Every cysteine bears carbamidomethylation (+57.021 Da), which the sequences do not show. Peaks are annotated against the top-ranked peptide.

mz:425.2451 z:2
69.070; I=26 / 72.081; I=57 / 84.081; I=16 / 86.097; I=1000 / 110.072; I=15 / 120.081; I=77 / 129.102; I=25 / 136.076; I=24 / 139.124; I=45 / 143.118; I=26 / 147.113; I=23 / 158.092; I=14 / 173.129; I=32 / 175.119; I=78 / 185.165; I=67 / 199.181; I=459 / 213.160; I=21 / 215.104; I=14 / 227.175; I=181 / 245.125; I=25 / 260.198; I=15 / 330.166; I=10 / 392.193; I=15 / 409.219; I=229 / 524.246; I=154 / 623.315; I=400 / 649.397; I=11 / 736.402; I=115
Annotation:
y1+ +R: 175.119
y3+ +FS: 409.219
y4+ +D: 524.246
y5+ +V: 623.315
y6+ +L: 736.402
b2+ +IL: 227.175
y1-NH3+: 158.092
y2-NH3+: 245.125
y3-NH3+: 392.193
a2+: 199.181
internal LV-CO: 185.165
internal LV: 213.160
internal VD: 215.104
Imm-V: 72.081
Imm-L/I: 86.097
Imm-F: 120.081
Interpretation: ILVDFSR
Chance of being right: 0.99
Alternatives: n/a
Error: +0.1 ppm
Explained intensity: 92%
Cleavages seen: 5 of 6
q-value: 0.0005
Protein match: Glutamate synthase [NADH] (SMACR_02431, A0A8S8ZNE8)
Position in protein: 1532-1538
Order not fixed by the main ion series: F5-S6

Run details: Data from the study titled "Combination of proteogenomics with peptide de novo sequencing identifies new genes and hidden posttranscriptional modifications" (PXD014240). Taxon: Sordaria macrospora. Sample conditions: strain: R19027 (wild type); genotype: wild type; genome: PRJNA391581; material: mycelium; time: 7 days; medium: BMM liquid medium; method: trypsin digestion, pH 8. Digestion of the proteins employed trypsin.